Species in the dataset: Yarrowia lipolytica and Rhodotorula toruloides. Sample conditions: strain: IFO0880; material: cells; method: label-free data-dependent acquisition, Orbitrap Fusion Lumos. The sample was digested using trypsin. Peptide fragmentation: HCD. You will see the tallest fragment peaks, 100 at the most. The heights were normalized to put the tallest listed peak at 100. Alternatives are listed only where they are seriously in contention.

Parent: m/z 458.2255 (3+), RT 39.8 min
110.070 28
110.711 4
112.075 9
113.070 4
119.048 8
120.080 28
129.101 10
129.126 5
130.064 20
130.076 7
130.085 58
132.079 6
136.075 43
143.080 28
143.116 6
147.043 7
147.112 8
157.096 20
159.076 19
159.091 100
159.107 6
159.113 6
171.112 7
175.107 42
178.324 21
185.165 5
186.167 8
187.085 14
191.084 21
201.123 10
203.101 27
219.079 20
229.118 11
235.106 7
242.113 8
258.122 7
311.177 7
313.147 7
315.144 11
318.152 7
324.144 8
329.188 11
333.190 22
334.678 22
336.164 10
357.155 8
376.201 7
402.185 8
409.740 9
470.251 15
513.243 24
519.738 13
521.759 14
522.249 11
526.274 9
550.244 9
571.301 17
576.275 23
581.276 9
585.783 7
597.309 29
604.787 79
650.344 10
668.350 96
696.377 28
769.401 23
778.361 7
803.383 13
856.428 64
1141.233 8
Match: TTGAWSTPTHWK (high)
PTMs: none
Formula: C63H89N17O18
Precursor error: -1.8 ppm
Bonds covered: 9 of 11
Peptide ends: one end was not made by the enzyme
Stretches of unproven order: G3-A4
What each peak is:
  159.09 Imm-W
  668.35 y5
  856.43 y7
  130.09 y1-NH3
  175.11 a2
  110.07 Imm-H
  203.10 b2
  513.24 y8-NH3++
  769.40 y6
  334.68 y5++
  333.19 y2
  159.08 int(TG)
  571.30 y4
  470.25 y3
  521.76 y8++
  315.14 int(GAW)
  336.16 int(PTH)
  650.34 y5-H2O
  129.10 y1-H2O
  242.11 b3-H2O
  147.11 y1
  324.14 int(HW)
  258.12 int(AW)
  313.15 b4-H2O
  585.78 y10++
  318.15 int(PTH-H2O)
  376.20 y6-H2O++